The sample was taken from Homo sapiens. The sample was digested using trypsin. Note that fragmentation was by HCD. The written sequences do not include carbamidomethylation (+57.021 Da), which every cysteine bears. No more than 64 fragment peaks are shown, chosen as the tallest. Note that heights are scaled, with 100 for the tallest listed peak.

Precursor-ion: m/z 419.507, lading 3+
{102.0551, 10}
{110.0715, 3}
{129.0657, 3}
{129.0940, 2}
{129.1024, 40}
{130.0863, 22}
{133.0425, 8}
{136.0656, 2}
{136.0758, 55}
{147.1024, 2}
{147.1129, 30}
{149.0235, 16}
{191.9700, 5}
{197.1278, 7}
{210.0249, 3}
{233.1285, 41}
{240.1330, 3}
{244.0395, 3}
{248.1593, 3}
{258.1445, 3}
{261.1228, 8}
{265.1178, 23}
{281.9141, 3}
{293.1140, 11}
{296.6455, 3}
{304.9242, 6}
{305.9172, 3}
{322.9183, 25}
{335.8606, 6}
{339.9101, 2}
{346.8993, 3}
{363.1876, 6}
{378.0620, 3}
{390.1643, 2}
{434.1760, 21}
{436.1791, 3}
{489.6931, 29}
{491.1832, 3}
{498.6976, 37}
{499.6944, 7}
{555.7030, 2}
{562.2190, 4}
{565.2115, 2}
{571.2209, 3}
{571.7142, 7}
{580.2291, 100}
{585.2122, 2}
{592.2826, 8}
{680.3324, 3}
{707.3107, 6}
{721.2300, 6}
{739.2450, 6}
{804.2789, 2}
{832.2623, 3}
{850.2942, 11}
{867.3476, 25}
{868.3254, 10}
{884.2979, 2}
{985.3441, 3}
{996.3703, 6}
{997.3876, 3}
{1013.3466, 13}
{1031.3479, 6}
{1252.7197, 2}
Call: PYECDRCEK (prob. 99%)
PTMs: only the fixed ones
Molecular formula: C50H77N15O19S2
Calculated monoisotopic mass: 1255.4962 Da
Matched intensity: 72%
Source protein: Zinc finger protein 62 homolog (ZFP62, Q8NB50)
Position in protein: 644-652
Peak assignments: immonium E at 102.0551; y1-H2O at 129.1024; y1-NH3 at 130.0863; immonium C(cam) at 133.0425; immonium Y at 136.0758; y1 at 147.1129; a2 at 233.1285; y2-H2O at 258.1445; b2 at 261.1228; internal-YE-CO at 265.1178; internal-YE at 293.1140; y4^2+ at 296.6455; b3 at 390.1643; y6^2+ at 434.1760; y3 at 436.1791; y7-H2O^2+ at 489.6931; b7^2+ at 491.1832; y7^2+ at 498.6976; b8^2+ at 555.7030; y8-H2O^2+ at 571.2209; y8-NH3^2+ at 571.7142; y8^2+ at 580.2291; y4 at 592.2826; y5 at 707.3107; y6 at 867.3476; y7 at 996.3703